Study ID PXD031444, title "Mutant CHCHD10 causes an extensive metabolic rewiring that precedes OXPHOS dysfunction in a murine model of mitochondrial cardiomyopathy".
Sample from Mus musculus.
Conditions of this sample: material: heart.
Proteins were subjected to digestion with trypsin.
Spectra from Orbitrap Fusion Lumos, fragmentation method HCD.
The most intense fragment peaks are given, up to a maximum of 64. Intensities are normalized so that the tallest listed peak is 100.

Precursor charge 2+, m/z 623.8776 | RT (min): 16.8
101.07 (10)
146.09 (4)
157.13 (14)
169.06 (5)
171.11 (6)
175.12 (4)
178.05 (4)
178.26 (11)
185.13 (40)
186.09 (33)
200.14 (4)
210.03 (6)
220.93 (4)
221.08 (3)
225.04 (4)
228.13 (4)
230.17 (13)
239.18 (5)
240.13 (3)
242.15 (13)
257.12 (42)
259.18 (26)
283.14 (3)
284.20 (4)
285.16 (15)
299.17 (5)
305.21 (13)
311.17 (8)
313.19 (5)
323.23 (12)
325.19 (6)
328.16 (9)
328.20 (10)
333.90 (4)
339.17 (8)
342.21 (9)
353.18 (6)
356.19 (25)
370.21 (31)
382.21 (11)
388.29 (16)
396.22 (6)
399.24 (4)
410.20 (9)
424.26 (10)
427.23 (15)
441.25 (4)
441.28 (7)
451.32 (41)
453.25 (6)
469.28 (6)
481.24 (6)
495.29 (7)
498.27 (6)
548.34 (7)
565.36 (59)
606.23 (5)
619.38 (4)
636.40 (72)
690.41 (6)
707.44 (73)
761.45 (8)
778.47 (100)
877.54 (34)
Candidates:
  IAGQVAAANK(tmtpro): very strong, 99%
Mods: a TMTpro tag on K10
Calculated mass: 1245.7366 Da
Explained intensity: 73%
Backbone bonds with an ion: 8 of 9
Precursor neutral mass: 1245.741 Da
Residues whose order the peaks leave open: I1-A2
Annotated peaks: 778.47 y5; 707.44 y4; 636.40 y3; 565.36 y2; 257.12 int AGQ; 451.32 y1; 185.13 b2; 877.54 y6; 186.09 int GQ; 370.21 b4; 356.19 int AGQV; 285.16 int GQV; 157.13 a2; 242.15 b3; 305.21 whole tag; 101.07 immonium Q; 342.21 a4; 328.16 int AAAN; 761.45 y5-NH3; 548.34 y2-NH3; 441.28 a5; 353.18 b4-NH3; 690.41 y4-NH3; 469.28 b5; 171.11 int VA; 313.19 int VAAA; 299.17 int QVA; 228.13 int QV; 200.14 int QV-CO; 619.38 y3-NH3